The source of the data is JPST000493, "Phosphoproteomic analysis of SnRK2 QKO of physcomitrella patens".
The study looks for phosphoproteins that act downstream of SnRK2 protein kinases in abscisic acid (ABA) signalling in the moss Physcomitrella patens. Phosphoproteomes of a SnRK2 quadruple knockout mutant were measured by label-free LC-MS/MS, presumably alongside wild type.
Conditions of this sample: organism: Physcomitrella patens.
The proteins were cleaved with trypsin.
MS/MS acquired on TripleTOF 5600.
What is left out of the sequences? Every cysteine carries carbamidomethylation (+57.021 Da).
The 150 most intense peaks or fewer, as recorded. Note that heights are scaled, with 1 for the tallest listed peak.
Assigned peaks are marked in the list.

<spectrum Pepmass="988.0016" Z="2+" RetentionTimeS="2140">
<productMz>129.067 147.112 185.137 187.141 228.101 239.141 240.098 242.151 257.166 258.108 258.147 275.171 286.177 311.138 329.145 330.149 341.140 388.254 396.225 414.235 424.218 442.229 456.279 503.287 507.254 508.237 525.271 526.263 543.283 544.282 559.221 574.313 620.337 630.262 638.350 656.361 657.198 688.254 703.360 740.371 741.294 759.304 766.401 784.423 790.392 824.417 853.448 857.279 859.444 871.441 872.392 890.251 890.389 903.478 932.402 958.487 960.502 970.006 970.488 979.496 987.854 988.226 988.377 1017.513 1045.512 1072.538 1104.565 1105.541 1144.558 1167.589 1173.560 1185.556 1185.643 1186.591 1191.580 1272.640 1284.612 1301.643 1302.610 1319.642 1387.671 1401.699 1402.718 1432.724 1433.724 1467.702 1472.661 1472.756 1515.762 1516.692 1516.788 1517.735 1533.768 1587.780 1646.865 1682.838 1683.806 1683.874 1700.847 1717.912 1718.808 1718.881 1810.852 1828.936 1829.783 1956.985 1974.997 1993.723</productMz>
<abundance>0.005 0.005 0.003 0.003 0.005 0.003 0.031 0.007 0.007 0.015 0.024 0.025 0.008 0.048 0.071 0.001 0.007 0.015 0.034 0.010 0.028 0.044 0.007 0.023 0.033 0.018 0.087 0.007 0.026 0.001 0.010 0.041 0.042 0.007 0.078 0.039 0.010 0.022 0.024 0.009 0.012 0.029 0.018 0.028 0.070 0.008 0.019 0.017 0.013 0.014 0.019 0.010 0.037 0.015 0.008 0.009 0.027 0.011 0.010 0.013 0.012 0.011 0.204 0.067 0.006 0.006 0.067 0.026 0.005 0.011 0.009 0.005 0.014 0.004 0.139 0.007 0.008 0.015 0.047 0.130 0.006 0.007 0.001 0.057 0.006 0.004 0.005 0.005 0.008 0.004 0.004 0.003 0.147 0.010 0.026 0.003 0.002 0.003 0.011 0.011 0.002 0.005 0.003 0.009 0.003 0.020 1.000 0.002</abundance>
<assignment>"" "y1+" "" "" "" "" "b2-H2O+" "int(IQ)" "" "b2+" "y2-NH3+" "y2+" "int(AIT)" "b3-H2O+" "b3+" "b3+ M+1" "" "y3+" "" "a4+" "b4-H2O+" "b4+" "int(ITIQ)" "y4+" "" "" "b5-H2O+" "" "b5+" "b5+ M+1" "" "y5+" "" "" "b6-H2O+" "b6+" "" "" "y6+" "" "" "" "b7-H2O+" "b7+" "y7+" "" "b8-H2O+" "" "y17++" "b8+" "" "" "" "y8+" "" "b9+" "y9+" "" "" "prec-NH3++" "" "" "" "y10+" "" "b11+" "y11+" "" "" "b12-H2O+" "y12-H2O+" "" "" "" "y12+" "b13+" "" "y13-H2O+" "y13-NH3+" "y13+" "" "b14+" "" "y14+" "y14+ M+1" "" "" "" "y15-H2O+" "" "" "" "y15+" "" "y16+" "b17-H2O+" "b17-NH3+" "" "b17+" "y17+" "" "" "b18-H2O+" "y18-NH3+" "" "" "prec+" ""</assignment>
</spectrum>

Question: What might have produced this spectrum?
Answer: EQAITIQSSGGLSEADIQK
Match confidence: near certain

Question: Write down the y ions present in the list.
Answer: y1, y2, y3, y4, y5, y6, y7, y8, y9, y10, y11, y12, y13, y14, y15, y16 and y17.

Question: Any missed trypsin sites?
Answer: No site was missed.

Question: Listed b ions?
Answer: b2, b3, b4, b5, b6, b7, b8, b9, b11, b13, b14 and b17.